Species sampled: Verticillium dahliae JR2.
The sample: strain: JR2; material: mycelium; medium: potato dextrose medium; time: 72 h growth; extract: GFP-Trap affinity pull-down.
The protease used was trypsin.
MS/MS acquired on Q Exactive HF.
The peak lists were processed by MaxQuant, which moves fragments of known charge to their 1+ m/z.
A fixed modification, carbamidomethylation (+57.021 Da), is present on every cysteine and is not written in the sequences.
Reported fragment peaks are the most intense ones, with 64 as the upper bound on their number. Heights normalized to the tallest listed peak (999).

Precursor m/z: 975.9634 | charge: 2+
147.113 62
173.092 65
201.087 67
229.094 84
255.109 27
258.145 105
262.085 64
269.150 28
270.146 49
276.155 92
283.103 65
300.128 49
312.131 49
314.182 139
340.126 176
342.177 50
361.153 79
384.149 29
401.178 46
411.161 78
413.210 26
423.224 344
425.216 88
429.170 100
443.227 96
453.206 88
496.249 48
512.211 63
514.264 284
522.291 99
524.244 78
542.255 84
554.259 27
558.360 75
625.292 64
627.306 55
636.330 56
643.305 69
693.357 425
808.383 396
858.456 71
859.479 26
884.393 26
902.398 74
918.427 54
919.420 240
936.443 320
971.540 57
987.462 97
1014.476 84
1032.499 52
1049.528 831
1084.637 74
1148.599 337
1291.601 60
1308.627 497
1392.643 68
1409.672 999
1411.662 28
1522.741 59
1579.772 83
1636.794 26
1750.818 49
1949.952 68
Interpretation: AEGGGGITCVLQDGNVFEK 99%
Chemical formula: C82H131N23O30S | Calculated mass: 1949.9153 Da | Mass error: -1.6 ppm | Explained intensity: 79% | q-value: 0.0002 | Protein's organism: Verticillium dahliae | Order not fixed by the main ion series: A1-E2
Annotated peaks: 147.11 -> y1; 276.16 -> y2; 423.22 -> y3; 522.29 -> y4; 636.33 -> y5; 693.36 -> y6; 808.38 -> y7; 936.44 -> y8; 1049.53 -> y9; 1148.60 -> y10; 1308.63 -> y11; 1409.67 -> y12; 1522.74 -> y13; 1579.77 -> y14; 1636.79 -> y15; 1750.82 -> y17; 201.09 -> b2; 429.17 -> b6; 542.26 -> b7; 643.31 -> b8; 902.40 -> b10; 258.15 -> y2-H2O; 918.43 -> y8-H2O; 919.42 -> y8-NH3; 1032.50 -> y9-NH3; 1291.60 -> y11-NH3; 1392.64 -> y12-NH3; 411.16 -> b6-H2O; 524.24 -> b7-H2O; 625.29 -> b8-H2O; 884.39 -> b10-H2O; 173.09 -> a2; 401.18 -> a6; 514.26 -> a7; 229.09 -> internal GGGG; 262.09 -> internal TC; 361.15 -> internal TCV